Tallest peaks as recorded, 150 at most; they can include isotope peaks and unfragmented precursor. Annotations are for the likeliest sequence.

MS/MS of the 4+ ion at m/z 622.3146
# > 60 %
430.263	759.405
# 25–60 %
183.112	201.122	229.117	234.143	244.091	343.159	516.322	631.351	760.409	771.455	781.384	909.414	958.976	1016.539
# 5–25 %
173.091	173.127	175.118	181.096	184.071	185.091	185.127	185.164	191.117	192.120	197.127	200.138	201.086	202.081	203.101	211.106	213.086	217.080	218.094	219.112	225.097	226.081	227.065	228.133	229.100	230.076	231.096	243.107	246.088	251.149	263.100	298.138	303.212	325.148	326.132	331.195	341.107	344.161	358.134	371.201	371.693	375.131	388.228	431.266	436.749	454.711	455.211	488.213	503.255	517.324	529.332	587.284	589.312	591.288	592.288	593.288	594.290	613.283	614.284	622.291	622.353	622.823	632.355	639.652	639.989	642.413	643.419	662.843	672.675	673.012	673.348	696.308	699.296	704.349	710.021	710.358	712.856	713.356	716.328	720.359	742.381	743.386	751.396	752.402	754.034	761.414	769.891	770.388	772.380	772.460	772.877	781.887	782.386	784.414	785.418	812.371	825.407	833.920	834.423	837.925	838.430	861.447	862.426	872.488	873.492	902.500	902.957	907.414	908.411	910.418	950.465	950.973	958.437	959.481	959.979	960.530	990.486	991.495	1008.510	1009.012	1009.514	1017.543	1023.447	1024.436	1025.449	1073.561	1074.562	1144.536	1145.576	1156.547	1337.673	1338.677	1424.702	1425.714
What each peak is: 303.212 y(2) +RK, 516.322 y(4) +NV, 631.351 y(5) +D, 759.405 y(6) +Q, 872.488 y(7) +L, 436.749 y(7)^2, 1073.561 y(9) +NS, 1337.673 y(11) +TY, 1424.702 y(12) +S, 712.856 y(12)^2, 781.384 y(13)^2 +H, 837.925 y(14)^2 +L, 958.976 y(16)^2 +NQ, 639.652 y(16)^3, 1008.510 y(17)^2 +V, 672.675 y(17)^3, 228.133 b(2) +LN, 343.159 b(3) +D, 742.381 y(6)-17, 371.201 y(6)-18^2, 371.693 y(6)-17^2, 704.349 y(12)-17^2, 772.380 y(13)-18^2, 772.877 y(13)-17^2, 950.465 y(16)-17^2, 211.106 b(2)-17, 325.148 b(3)-18, 326.132 b(3)-17, 200.138 a(2), 358.134 internal NDQ, 344.161 b(3) iso1, 517.324 y(4) iso1, 632.355 y(5) iso1, 639.989 y(16)^3 iso1, 673.012 y(17)^3 iso1, 673.348 y(17)^3 iso2, 713.356 y(12)^2 iso1, 743.386 y(6)-17 iso1, 760.409 y(6) iso1, 761.414 y(6) iso2, 781.887 y(13)^2 iso1, 782.386 y(13)^2 iso2, 838.430 y(14)^2 iso1, 873.492 y(7) iso1, 950.973 y(16)-17^2 iso1, 959.481 y(16)^2 iso1, 959.979 y(16)^2 iso2, 1009.012 y(17)^2 iso1, 1009.514 y(17)^2 iso2, 1074.562 y(9) iso1, 1338.677 y(11) iso1, 1425.714 y(12) iso1
Interpretation: LNDQVNQLHSTYNSLQDNVRK 0.99
Mods: none
Elemental formula: C104H168N34O37
Monoisotopic mass: 2485.2310 Da
Error: -0.7 ppm
Explained intensity: 39%
Cleavages seen: 14 of 20
Source protein: Envoplakin a (evpla, A0A671YGU6)
Location: 1246-1266

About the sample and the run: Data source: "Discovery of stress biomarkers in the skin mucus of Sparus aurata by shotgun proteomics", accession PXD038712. Sample from Sparus aurata. Experimental condition: material: skin mucus; treatment: hypoxia. Protease: trypsin. Instrument: Q Exactive.